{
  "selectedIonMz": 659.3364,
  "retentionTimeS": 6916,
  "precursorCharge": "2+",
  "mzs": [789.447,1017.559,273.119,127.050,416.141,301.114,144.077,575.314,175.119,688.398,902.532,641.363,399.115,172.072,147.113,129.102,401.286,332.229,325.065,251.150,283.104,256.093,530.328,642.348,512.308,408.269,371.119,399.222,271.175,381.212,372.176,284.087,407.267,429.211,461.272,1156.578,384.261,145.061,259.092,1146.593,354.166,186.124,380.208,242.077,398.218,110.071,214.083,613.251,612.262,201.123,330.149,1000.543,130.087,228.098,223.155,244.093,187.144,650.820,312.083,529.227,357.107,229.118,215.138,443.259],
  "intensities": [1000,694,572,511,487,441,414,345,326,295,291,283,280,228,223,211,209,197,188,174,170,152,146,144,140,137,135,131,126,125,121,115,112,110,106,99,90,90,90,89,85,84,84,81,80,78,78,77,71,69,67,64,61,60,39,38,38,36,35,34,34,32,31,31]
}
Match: (cam)-NEDITINEGKK
ID confidence: 75%
Lower-ranked matches: none
Peak annotations:
y1 147.113
y3 332.229
y4 461.272
y5 575.314
y6 688.398
y7 789.447
y8 902.532
y9 1017.559
y10 1146.593
b1 172.072
b2 301.114
b3 416.141
b4 529.227
y1-H2O 129.102
y1-NH3 130.087
y4-H2O 443.259
b2-H2O 283.104
b2-NH3 284.087
b3-NH3 399.115
b5-H2O 612.262
b5-NH3 613.251
a1 144.077
a2 273.119
precursor-NH3^2 650.820
int GK 186.124
int IT-CO 187.144
int DI-CO 201.123
int IT 215.138
int DI 229.118
int NE 244.093
int NEGK 429.211

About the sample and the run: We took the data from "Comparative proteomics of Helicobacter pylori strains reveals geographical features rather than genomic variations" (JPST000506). Digest: trypsin.